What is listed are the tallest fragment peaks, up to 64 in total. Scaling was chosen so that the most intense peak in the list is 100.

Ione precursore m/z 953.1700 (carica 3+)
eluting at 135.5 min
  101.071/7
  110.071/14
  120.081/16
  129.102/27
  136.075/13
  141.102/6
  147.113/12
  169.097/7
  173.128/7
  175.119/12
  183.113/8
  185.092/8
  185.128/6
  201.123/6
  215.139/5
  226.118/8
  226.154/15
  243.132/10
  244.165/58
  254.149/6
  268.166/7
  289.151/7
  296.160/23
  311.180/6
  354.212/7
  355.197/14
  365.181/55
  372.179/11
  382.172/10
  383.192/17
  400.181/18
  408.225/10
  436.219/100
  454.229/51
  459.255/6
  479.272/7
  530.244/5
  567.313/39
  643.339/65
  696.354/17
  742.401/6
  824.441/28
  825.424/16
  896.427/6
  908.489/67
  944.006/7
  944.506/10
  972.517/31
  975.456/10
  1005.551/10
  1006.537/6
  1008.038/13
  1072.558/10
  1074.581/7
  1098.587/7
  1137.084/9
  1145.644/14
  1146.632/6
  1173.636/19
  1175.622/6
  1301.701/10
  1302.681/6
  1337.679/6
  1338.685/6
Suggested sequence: QALSALEEAGAPAPGRPSPATAAVPSSQPK selected as M+1 - 0.85; or Q(deam)ALSALEEAGAPAPGRPSPATAAVPSSQPK - 0.05
Theoretical neutral mass: 2855.4777 Da | Bonds covered: 12 of 29 | Organism: Homo sapiens | Neutral mass: 2856.488 Da (M+1 peak) | Residues whose order the peaks leave open: Q1-L6, P12-A13, P14-A23, P25-S26, S27-Q28
Marked peaks for the leading candidate:
- y19 2+, 908.489
- y6, 643.339
- y2, 244.165
- b5-NH3, 454.229
- b6-NH3, 567.313
- y21 2+, 972.517
- y17 2+, 824.441
- y1-H2O, 129.102
- b3-NH3, 296.160
- int. PSSQ, 400.181
- b7-NH3, 696.354
- b4-NH3, 383.192
- y2-H2O, 226.154
- y3-NH3, 355.197
- y22 2+, 1008.038
- y1, 147.113
- int. LEE, 372.179
- y23 2+, 1072.558
- y20 2+ isotope, 944.506
- int. LE, 243.132
- y24 2+, 1137.084
- int. LS-H2O, 183.113
- int. PS, 185.092
- int. QP, 226.118
- int. AVP, 268.166
- y20 2+, 944.006
- int. PAPGR, 479.272
- a1, 101.071
- y3-H2O, 354.212
- int. LS-CO, 173.128
- int. AP, 169.097
- int. AP-CO, 141.102
- int. LS, 201.123
- y4, 459.255
- y7, 742.401
- int. AL, 185.128
- b9-NH3, 896.427
- int. PGR, 311.180
- int. LE-CO, 215.139

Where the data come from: Sample: Homo sapiens. Sample details: strain: primary human umbilical vein endothelial cells (HUVEC); material: cells; extract: nuclear protein fraction; treatment: untreated control; method: Q Exactive, data-dependent label-free. Proteins were digested with trypsin. The experiment used HCD for fragmentation.